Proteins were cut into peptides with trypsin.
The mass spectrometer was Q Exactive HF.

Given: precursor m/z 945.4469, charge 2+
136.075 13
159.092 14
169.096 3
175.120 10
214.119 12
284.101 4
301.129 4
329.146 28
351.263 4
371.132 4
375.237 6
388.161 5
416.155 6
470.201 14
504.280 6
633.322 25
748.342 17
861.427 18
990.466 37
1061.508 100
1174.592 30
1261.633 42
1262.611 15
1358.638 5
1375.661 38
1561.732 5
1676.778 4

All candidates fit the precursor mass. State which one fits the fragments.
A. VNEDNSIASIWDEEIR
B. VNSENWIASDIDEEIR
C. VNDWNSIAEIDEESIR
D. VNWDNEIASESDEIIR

It's C: VNDWNSIAEIDEESIR. b and y ions matched: 3 for A, 3 for B, 15 for C and 6 for D.

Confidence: 99%
Identified fragments: 175.120 y(1); 375.237 y(3); 504.280 y(4); 633.322 y(5); 748.342 y(6); 861.427 y(7); 990.466 y(8); 1061.508 y(9); 1174.592 y(10); 1261.633 y(11); 1375.661 y(12); 1561.732 y(13); 1676.778 y(14); 214.119 b(2); 329.146 b(3); 1358.638 y(12)-NH3; 301.129 int(WN); 388.161 int(WNS); 416.155 int(NDW); 159.092 imm(W)